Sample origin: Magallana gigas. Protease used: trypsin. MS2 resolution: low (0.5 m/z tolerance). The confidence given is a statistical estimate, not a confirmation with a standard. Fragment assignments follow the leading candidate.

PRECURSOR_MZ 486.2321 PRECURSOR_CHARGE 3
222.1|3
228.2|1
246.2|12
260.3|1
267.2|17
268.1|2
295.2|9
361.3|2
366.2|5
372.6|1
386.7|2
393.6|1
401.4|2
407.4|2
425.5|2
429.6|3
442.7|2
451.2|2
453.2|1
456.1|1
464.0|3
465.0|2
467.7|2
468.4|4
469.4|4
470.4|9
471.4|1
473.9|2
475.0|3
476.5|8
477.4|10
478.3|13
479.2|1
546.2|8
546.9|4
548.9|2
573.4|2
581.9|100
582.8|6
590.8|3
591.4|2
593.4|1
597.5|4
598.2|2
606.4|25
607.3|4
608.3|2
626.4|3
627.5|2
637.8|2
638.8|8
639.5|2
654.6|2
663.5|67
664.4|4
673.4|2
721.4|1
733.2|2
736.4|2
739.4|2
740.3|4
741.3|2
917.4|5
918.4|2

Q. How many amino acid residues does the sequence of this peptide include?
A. It has 12 residues.

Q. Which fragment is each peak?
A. y2 +VK (246.2), y9++ (546.2), y10++ +A (581.9), y11++ +Y (663.5), b2 +MY (295.2), b3 +A (366.2), b9++ (548.9), b10++ +D (606.4), a2 (267.2)

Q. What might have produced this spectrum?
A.
* MYAINKEMDDVK [0.99]

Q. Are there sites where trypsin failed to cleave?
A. n = 1; after K6.

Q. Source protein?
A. Succinate dehydrogenase [ubiquinone] flavoprotein subunit, mitochondrial (CGI_10022522, K1R115), residues 671 to 682; the same sequence is also encoded elsewhere (other genes: 3).